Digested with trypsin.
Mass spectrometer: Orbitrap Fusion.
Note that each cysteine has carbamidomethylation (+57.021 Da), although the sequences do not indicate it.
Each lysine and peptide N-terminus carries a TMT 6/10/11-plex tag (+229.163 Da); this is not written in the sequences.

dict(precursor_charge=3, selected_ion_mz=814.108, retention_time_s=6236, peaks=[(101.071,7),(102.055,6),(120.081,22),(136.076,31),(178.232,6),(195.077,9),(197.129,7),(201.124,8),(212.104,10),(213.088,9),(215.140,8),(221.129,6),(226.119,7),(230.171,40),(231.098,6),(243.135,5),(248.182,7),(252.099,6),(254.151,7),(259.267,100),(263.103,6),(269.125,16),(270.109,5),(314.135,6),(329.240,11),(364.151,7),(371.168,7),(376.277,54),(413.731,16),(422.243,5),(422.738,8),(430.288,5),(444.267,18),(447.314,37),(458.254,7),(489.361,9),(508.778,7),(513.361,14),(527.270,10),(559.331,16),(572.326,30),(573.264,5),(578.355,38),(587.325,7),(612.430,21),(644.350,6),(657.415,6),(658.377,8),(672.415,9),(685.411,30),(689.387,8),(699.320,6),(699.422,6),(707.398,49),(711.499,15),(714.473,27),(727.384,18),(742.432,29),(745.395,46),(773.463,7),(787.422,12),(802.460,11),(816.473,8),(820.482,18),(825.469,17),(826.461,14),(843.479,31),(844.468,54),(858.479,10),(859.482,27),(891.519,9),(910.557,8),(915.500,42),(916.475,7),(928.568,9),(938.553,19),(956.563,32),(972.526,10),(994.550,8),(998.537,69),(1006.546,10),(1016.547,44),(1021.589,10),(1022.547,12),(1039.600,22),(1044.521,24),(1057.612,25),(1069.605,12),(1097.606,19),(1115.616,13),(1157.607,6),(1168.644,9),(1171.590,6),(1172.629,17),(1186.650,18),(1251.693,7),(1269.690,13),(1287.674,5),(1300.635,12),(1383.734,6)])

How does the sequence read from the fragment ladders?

From precursor m/z 814.108 and charge 3+, the neutral mass comes to 2439.302 Da.

y series read C-terminus first; origin at water plus a proton (19.018):
y1 376.277: +357.259 = K(+229.16)
y2 447.314: +71.037 = A
y3 578.355: +131.041 = M
y4 707.398: +129.043 = E
y5 820.482: +113.084 = L/I
y6 891.519: +71.037 = A
y7 1006.546: +115.027 = D
MH+ exceeds the last y ion by 1433.76, corresponding to a stretch that the mass alone does not identify

Here is the b series, read from the N-terminus and starting from a proton (1.007):
b1 329.240: +328.233 = V with the terminal +229.16
b2 444.267: +115.027 = tentatively D
b3 572.326: +128.059 = Q
b4 685.411: +113.085 = L/I
b5 742.432: +57.021 = G
b6 843.479: +101.047 = T
b7 956.563: +113.084 = L/I
b8 1057.612: +101.049 = T
b9 1186.650: +129.038 = E

Joining the ladders at b 1186.650 and y 1006.546: 248.12 = a gap, perhaps F + T

Together the steps give V<115.027>QLGTLTE<248.12>DALEMAK, with each open stretch written as its mass. Any L could be I.

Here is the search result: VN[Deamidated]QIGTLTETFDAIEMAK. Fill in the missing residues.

115.027: N[Deamidated], 115.027 by calculation
248.12: TF, 248.116 by calculation
The whole peptide comes to 2439.297 Da, against 2439.302 measured.

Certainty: 0.98
Fragment matches: 376.277 is y1, 707.398 is y4, 230.171 is tag ion, 578.355 is y3, 447.314 is y2, 956.563 is b7, 843.479 is b6, 572.326 is b3, 685.411 is b4, 742.432 is b5, 1057.612 is b8, 120.081 is F immonium, 1039.600 is b8-18, 938.553 is b7-18, 444.267 is b2, 1186.650 is b9, 820.482 is y5, 825.469 is b6-18, 826.461 is b6-17, 1269.690 is b10-18, 329.240 is b1, 1006.546 is y7, 891.519 is y6, 928.568 is a7, 1168.644 is b9-18, 689.387 is y4-18, 364.151 is TFD internal, 101.071 is Q immonium, 657.415 is a4, 102.055 is E immonium, 430.288 is y2-17